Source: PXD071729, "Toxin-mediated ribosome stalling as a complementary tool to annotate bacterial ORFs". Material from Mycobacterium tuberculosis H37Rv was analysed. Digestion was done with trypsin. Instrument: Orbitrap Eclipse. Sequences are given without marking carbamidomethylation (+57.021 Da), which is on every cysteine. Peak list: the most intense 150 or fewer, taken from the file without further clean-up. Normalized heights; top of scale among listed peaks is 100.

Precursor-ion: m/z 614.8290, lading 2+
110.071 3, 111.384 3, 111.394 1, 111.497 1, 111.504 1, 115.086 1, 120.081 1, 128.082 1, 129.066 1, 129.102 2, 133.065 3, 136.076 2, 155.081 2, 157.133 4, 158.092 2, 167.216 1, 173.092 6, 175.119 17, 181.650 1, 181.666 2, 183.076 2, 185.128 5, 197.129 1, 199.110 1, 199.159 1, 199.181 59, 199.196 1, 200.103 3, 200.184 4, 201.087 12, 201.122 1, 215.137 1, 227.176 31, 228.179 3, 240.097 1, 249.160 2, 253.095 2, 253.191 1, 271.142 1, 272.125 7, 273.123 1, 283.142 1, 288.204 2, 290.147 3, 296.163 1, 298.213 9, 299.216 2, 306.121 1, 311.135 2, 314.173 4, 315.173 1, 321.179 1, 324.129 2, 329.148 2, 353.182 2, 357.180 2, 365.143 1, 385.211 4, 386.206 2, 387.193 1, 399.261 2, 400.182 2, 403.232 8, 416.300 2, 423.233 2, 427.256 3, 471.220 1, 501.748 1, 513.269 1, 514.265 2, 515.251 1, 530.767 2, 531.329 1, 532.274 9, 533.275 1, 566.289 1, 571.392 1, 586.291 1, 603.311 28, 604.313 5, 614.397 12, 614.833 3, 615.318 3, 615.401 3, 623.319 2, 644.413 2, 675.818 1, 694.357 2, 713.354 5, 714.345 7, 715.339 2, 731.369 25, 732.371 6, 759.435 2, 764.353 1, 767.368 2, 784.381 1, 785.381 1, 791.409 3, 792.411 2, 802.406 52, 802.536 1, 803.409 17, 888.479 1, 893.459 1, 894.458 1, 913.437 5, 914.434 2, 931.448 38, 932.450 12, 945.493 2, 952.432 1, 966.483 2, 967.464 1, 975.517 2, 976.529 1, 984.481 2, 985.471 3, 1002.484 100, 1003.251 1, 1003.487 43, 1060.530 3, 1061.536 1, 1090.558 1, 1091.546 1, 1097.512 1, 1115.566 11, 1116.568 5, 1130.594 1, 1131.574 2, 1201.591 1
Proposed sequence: LLAEAQAELDR
Assignment confidence: near certain, 99%
Modified residues: none
Elemental formula: C52H89N15O19
Share of listed intensity explained: 82%
Source protein: ESX-1 secretion system protein EccA1 (eccA1, P9WPH9)
Residues: 282-292
Measured neutral mass: 1227.643 Da
Fragment annotation: 175.119 [y1], 290.147 [y2], 403.232 [y3], 532.274 [y4], 603.311 [y5], 731.369 [y6], 802.406 [y7], 931.448 [y8], 1002.484 [y9], 501.748 [y9²⁺], 1115.566 [y10], 227.176 [b2], 298.213 [b3], 427.256 [b4], 158.092 [y1-NH3], 273.123 [y2-NH3], 386.206 [y3-NH3], 514.265 [y4-H2O], 515.251 [y4-NH3], 713.354 [y6-H2O], 714.345 [y6-NH3], 357.180 [y6-H2O²⁺], 785.381 [y7-NH3], 913.437 [y8-H2O], 984.481 [y9-H2O], 199.181 [a2], 399.261 [a4], 614.833 [parent²⁺], 157.133 [LA-CO internal], 173.092 [AE-CO internal], 183.076 [AE-H2O internal], 185.128 [LA internal], 200.103 [AQ internal], 201.087 [AE internal], 271.142 [AQA internal], 272.125 [AEA internal], 296.163 [LAE-H2O internal], 311.135 [EAQ-H2O internal], 314.173 [LAE internal], 329.148 [EAQ internal], 385.211 [LAEA internal], 400.182 [AEAQ internal], 200.184 [a2 isotope], 228.179 [b2 isotope], 299.216 [b3 isotope], 315.173 [LAE internal isotope], 533.275 [y4 isotope], 604.313 [y5 isotope], 732.371 [y6 isotope], 803.409 [y7 isotope], 914.434 [y8-H2O isotope], 932.450 [y8 isotope], 1003.487 [y9 isotope], 1116.568 [y10 isotope]